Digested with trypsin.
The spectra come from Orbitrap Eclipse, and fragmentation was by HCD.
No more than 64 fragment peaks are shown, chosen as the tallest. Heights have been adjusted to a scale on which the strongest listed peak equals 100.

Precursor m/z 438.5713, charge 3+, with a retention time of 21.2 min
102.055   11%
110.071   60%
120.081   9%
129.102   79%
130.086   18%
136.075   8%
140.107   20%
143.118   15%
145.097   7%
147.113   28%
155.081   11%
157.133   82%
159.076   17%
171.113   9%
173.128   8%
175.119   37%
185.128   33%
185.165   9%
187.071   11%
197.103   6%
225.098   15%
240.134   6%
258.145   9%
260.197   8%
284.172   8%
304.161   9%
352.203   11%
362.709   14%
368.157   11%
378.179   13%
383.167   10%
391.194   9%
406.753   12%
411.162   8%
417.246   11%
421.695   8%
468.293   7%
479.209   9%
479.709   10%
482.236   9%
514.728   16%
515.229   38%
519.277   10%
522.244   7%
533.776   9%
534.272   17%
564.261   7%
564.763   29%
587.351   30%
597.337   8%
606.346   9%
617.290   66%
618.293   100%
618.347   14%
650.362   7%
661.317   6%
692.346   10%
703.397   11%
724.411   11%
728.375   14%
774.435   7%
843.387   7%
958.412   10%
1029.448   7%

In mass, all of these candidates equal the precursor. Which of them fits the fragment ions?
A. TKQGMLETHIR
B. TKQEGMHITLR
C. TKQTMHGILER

C = TKQTMHGILER. b and y ions that find a matching peak: 1 for A, 1 for B and 6 for C.

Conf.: 0.99
Assigned peaks: y1 175.12; y2 304.16; y3 417.25; y5 587.35; y6 724.41; y6^2+ 362.71; y9-H2O^2+ 533.78; y9-NH3^2+ 534.27; immonium E 102.06; immonium H 110.07